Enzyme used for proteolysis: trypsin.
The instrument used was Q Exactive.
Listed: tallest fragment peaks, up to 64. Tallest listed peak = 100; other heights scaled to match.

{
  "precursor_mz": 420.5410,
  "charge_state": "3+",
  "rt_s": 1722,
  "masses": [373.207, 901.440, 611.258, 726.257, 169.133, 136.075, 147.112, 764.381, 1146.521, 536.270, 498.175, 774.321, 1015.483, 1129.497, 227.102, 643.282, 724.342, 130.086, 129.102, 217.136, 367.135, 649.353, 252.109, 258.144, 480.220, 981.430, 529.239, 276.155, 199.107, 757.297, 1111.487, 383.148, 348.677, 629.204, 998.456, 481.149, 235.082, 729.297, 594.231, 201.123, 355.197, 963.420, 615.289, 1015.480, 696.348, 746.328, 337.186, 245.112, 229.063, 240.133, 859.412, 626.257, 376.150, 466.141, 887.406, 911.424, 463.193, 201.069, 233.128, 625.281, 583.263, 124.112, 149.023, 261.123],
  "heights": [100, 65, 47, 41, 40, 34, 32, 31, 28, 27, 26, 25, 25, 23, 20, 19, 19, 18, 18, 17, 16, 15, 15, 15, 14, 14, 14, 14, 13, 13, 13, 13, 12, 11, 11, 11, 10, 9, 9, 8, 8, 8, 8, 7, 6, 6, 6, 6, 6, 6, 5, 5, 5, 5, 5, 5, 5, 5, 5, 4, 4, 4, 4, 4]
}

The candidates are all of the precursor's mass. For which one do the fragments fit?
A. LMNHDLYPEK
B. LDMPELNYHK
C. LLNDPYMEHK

Pick A, LMNHDLYPEK.

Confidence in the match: very strong
Fragment ions:
147.112,y1
276.155,y2
373.207,y3
536.270,y4
649.353,y5
764.381,y6
901.440,y7
1015.483,y8
1146.521,y9
611.258,b5
724.342,b6
887.406,b7
129.102,y1-18
130.086,y1-17
258.144,y2-18
355.197,y3-18
998.456,y8-17
1129.497,y9-17
594.231,b5-17
217.136,a2
583.263,a5
696.348,a6
859.412,a7
199.107,int(PE-28)
227.102,int(PE)
233.128,int(YP-28)
252.109,int(NH)
261.123,int(YP)
367.135,int(NHD)
383.148,int(MNH)
480.220,int(NHDL)
498.175,int(MNHD)
529.239,int(HDLY)
136.075,Imm-Y